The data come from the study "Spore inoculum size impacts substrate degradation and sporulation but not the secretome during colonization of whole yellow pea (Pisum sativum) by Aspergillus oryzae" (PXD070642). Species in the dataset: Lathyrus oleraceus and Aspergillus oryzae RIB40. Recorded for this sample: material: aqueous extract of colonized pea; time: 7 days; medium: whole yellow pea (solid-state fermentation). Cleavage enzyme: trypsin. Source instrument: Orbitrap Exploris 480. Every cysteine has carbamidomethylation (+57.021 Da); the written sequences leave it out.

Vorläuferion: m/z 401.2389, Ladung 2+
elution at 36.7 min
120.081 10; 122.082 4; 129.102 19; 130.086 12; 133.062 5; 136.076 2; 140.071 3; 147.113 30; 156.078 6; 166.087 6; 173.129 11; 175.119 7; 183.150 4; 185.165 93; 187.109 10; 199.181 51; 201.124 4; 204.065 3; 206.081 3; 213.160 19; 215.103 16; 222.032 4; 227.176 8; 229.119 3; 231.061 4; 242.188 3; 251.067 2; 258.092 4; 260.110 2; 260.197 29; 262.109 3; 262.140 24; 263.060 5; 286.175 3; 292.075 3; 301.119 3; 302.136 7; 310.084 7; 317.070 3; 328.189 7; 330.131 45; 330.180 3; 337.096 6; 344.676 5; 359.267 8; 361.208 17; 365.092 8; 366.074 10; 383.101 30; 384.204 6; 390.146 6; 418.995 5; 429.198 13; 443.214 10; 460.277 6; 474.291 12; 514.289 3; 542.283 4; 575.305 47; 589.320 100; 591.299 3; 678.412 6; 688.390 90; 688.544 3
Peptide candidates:
1. LVDDVIK - 99%
Formula: C36H64N8O12
Calculated monoisotopic mass: 800.4644 Da
Error: -1.4 ppm
Share of listed intensity explained: 59%
Residues the ladder does not order: none
Annotation:
120.081 10 unassigned; 122.082 4 unassigned; 129.102 19 y1-H2O; 130.086 12 y1-NH3; 133.062 5 unassigned; 136.076 2 unassigned; 140.071 3 unassigned; 147.113 30 y1; 156.078 6 unassigned; 166.087 6 unassigned; 173.129 11 unassigned; 175.119 7 unassigned; 183.150 4 unassigned; 185.165 93 a2; 187.109 10 int(VD-CO); 199.181 51 unassigned; 201.124 4 unassigned; 204.065 3 unassigned; 206.081 3 unassigned; 213.160 19 b2; 215.103 16 int(VD); 222.032 4 unassigned; 227.176 8 unassigned; 229.119 3 unassigned; 231.061 4 int(DD); 242.188 3 y2-H2O; 251.067 2 unassigned; 258.092 4 unassigned; 260.110 2 unassigned; 260.197 29 y2; 262.109 3 unassigned; 262.140 24 unassigned; 263.060 5 unassigned; 286.175 3 unassigned; 292.075 3 unassigned; 301.119 3 unassigned; 302.136 7 unassigned; 310.084 7 unassigned; 317.070 3 unassigned; 328.189 7 b3; 330.131 45 int(VDD); 330.180 3 unassigned; 337.096 6 unassigned; 344.676 5 unassigned; 359.267 8 y3; 361.208 17 unassigned; 365.092 8 unassigned; 366.074 10 unassigned; 383.101 30 unassigned; 384.204 6 unassigned; 390.146 6 unassigned; 418.995 5 unassigned; 429.198 13 int(VDDV); 443.214 10 b4; 460.277 6 unassigned; 474.291 12 y4; 514.289 3 a5; 542.283 4 b5; 575.305 47 unassigned; 589.320 100 y5; 591.299 3 unassigned; 678.412 6 unassigned; 688.390 90 y6; 688.544 3 unassigned